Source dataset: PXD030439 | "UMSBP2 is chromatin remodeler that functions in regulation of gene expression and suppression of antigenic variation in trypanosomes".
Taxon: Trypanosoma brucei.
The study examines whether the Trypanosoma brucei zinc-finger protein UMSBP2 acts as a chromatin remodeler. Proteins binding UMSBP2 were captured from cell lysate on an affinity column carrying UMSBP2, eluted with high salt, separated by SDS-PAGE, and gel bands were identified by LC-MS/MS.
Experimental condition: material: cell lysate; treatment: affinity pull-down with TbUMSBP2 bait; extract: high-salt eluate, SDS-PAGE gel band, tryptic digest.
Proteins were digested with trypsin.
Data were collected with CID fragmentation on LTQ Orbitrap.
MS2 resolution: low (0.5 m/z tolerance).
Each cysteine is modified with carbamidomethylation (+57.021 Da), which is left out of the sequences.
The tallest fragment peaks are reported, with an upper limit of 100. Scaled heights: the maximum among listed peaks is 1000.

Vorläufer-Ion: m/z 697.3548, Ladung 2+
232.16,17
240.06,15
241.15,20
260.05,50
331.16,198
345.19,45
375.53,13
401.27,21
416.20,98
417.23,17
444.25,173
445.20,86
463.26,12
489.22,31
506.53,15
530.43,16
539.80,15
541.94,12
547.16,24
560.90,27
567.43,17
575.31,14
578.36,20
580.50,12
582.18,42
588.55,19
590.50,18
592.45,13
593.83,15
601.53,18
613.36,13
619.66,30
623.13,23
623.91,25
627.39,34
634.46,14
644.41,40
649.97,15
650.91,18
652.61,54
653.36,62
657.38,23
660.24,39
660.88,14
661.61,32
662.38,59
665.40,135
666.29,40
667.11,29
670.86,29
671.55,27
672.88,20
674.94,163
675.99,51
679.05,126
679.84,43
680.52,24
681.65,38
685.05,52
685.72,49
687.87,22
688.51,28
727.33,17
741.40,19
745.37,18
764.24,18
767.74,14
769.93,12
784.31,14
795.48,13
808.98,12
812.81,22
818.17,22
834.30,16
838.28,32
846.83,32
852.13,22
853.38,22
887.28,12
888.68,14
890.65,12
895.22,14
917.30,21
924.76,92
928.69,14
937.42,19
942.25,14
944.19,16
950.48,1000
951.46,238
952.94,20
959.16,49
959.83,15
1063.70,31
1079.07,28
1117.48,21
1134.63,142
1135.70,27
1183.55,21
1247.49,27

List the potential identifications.
#1 VCAIPVTAFCQK	very high

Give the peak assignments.
y4 = 582.18; y5 = 653.36; y7 = 853.38; y8 = 950.48; y9 = 1063.70; y10 = 1134.63; b2 = 260.05; b3 = 331.16; b4 = 444.25; b11 = 1247.49; a4 = 416.20; p-H2O++ = 688.51; y8 isotope = 951.46; y10 isotope = 1135.70

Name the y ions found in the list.
y4, y5, y7, y8, y9 and y10.

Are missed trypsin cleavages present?
None present.

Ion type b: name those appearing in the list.
b2, b3, b4 and b11.